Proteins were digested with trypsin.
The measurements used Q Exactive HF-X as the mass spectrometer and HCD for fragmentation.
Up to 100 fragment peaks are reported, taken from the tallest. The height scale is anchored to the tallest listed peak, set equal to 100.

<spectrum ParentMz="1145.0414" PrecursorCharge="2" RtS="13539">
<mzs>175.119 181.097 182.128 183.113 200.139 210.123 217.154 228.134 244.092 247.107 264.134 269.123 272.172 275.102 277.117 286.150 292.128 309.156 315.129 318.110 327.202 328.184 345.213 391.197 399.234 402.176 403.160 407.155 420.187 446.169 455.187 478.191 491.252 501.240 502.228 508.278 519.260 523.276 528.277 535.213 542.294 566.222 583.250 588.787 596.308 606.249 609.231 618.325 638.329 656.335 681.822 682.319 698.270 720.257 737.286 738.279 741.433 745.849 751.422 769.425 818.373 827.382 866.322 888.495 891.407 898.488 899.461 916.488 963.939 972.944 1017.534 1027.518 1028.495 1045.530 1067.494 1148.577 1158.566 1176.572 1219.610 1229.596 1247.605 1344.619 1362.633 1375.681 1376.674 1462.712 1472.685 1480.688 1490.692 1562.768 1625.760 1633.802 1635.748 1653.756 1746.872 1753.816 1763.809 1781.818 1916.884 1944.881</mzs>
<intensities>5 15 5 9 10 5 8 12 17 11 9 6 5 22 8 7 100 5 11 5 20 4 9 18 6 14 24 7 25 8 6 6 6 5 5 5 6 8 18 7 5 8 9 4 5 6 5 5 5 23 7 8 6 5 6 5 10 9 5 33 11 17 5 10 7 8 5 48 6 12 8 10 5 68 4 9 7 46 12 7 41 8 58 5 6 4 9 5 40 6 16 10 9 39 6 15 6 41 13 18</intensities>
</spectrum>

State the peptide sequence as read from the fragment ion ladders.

The precursor is at m/z 1145.0414, its charge is 2+, and its neutral mass is 2288.068 Da.

Reading from the C-terminal end, the y series starts at water plus a proton (19.018):
y2 217.154: +198.136 = possibly V + V
y3 345.213: +128.059 = Q
y4 508.278: +163.065 = Y
Step from the last y ion to MH+: 1780.80 = a stretch that the mass alone does not identify

Reading the b ions from the N-terminus, with a proton (1.007) as the start:
b2 286.150: +285.143 = a gap that may be E + R, or V + W (this step gives no order)
b3 399.234: +113.084 = L/I
b4 528.277: +129.043 = E
b5 656.335: +128.058 = Q
b6 769.425: +113.090 = L/I
b7 916.488: +147.063 = F
b8 1045.530: +129.042 = E
b9 1176.572: +131.042 = M
b10 1247.605: +71.033 = A
b11 1362.633: +115.028 = D
b12 1490.692: +128.059 = Q
b13 1653.756: +163.064 = Y
b14 1781.818: +128.062 = Q
b15 1944.881: +163.063 = Y
Gap from the last b ion to MH+ - H2O: 326.18 = a stretch that the mass alone does not identify

Result: [gap 285.143]LEQLFEMADQYQYQ[gap 198.136], incomplete where a mass is shown. L stands for leucine or isoleucine, which have the same mass.

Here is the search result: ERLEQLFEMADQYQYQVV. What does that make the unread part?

285.143 Da is ER, whose residues add up to 285.144.
198.136 Da is VV, whose residues add up to 198.137.
Calculated mass 2288.078 Da; observed 2288.068 Da.

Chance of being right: 99%
Peak annotations: int QV-CO (200.139); y2 (217.154); int QV (228.134); int DQ (244.092); int QY-CO (264.134); b2-NH3 (269.123); int FE (277.117); b2 (286.150); int QY (292.128); int ADQ (315.129); int MAD (318.110); y3-H2O (327.202); y3-NH3 (328.184); y3 (345.213); int YQV (391.197); b3 (399.234); int DQY (407.155); int QYQ (420.187); int MADQ (446.169); int ADQY (478.191); y4-NH3 (491.252); y4 (508.278); b4 (528.277); int DQYQ (535.213); int QYQY (583.250); b9^2+ (588.787); b5-H2O (638.329); b5 (656.335); b11^2+ (681.822); b11^2+ isotope (682.319); b12^2+ (745.849); b6 (769.425); b13-H2O^2+ (818.373); b13^2+ (827.382); a7 (888.495); b14^2+ (891.407); b7-NH3 (899.461); b7 (916.488); b15-H2O^2+ (963.939); b15^2+ (972.944); a8 (1017.534); b8-H2O (1027.518); b8-NH3 (1028.495); b8 (1045.530); a9 (1148.577); b9-H2O (1158.566); b9 (1176.572); a10 (1219.610); b10-H2O (1229.596); b10 (1247.605); b11-H2O (1344.619); b11 (1362.633); b12-H2O (1472.685); b12 (1490.692); a13 (1625.760); b13-H2O (1635.748); b13 (1653.756); a14 (1753.816); b14-H2O (1763.809); b14 (1781.818); a15 (1916.884); b15 (1944.881)